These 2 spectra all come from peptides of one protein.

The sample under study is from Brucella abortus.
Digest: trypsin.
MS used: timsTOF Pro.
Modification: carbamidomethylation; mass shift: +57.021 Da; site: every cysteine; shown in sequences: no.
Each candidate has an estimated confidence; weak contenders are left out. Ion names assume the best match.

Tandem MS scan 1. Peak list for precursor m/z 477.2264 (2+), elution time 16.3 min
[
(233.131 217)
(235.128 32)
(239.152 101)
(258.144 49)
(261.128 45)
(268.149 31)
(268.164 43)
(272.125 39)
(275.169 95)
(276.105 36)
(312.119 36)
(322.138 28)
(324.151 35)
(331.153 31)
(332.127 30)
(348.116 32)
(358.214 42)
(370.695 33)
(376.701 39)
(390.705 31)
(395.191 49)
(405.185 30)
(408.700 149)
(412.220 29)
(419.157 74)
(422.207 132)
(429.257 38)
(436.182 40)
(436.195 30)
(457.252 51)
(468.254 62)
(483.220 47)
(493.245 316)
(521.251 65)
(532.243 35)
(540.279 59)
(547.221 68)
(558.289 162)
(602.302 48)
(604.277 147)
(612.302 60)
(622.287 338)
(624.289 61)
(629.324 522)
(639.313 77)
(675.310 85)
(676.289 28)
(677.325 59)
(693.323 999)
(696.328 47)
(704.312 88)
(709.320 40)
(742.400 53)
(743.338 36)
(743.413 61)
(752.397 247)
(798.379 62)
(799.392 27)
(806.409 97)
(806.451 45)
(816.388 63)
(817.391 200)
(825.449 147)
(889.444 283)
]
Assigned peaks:
  233.131 a2
  258.144 y2-NH3
  261.128 b2
  268.164 b3-CH4SO
  272.125 int(AEA)
  275.169 y2
  395.191 y7-NH3++
  405.185 y3-NH3
  419.157 int(AEAM[Oxidation])
  422.207 y3
  493.245 y4
  532.243 b5
  558.289 y5-CH4SO
  604.277 y5-H2O
  622.287 y5
  629.324 y6-CH4SO
  675.310 y6-H2O
  693.323 y6
  743.338 b7-CH4SO
  806.409 y7
Rank 1: M[Oxidation]IAEAM[Oxidation]QK
Certainty: 99%

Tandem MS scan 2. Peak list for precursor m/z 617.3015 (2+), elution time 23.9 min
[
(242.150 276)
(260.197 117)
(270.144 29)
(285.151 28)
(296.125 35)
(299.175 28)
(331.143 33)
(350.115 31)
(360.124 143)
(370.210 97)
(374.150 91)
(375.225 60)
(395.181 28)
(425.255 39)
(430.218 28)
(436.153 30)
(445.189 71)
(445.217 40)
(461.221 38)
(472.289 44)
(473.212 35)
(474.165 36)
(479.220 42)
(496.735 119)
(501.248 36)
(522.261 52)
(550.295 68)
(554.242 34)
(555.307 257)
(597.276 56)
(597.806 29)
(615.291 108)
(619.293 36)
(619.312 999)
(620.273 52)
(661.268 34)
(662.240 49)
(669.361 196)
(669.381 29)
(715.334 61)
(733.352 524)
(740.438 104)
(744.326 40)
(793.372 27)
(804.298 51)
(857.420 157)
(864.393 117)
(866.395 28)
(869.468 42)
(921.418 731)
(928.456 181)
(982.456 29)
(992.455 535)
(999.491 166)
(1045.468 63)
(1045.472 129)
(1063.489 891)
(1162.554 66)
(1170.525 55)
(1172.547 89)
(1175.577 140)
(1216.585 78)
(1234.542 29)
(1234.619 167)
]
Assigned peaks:
  242.150 b3
  260.197 y2
  331.143 int(AAGM)
  360.124 int(PM[Oxidation]D)
  370.210 b5
  374.150 int(AGMN)
  375.225 y3
  461.221 y8++
  474.165 int(NPM[Oxidation]D)
  496.735 y9++
  501.248 b6
  522.261 y4
  597.276 b7-H2O
  615.291 b7
  619.312 y5
  669.361 y6-CH4SO
  715.334 y6-H2O
  733.352 y6
  857.420 y8-CH4SO
  864.393 y7
  921.418 y8
  928.456 y9-CH4SO
  992.455 y9
  999.491 y10-CH4SO
  1045.472 y10-H2O
  1063.489 y10
  1162.554 y11
Rank 1: AVAAGMNPM[Oxidation]DLK
Certainty: 99%

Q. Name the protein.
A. Chaperonin GroEL (groEL, P0CB35).

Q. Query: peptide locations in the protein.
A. AVAAGMNPMDLK (106-117), MIAEAMQK (161-168).

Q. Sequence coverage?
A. 20 of 546 residues covered (4%).